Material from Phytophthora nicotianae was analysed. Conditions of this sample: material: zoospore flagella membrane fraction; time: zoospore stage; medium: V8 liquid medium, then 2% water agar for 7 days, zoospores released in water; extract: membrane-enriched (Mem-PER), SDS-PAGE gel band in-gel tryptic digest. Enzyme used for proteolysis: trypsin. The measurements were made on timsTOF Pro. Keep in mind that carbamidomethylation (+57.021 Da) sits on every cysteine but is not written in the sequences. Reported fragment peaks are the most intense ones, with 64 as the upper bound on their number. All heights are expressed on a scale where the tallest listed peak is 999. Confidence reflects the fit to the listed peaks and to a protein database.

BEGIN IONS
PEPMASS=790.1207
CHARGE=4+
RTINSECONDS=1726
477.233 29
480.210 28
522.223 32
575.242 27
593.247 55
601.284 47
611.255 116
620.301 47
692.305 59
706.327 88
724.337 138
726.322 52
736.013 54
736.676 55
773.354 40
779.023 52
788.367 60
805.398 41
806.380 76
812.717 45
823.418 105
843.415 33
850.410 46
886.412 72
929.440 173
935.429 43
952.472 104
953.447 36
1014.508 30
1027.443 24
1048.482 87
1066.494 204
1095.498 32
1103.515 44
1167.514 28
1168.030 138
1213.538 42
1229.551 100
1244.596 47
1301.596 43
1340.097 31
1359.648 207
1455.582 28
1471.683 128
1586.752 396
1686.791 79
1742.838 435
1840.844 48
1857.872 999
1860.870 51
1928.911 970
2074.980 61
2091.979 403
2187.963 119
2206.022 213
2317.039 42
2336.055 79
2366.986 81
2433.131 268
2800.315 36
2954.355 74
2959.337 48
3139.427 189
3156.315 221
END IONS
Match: TTYNMIVENYADGVNIDTEKPMHGETSK (0.99)
Intensity explained: 66%; Order not fixed by the main ion series: T1-N4, N15-D17, T18-E19, P21-K28
Fragment assignments: 480.21: b4, 593.25: b5-H2O, 611.26: b5, 706.33: b6-H2O, 724.34: b6, 736.01: y20+++, 779.02: y21+++, 805.40: b7-H2O, 806.38: b7-NH3, 843.42: y15++, 886.41: y8, 929.44: y17++, 935.43: b8-NH3, 1014.51: y9, 1048.48: b9-H2O, 1066.49: b9, 1103.52: y20++, 1168.03: y21++, 1229.55: b10, 1244.60: y11, 1586.75: y14, 1742.84: y16, 1840.84: y17-NH3, 1857.87: y17, 1928.91: y18, 2091.98: y19, 2206.02: y20, 2317.04: y21-H2O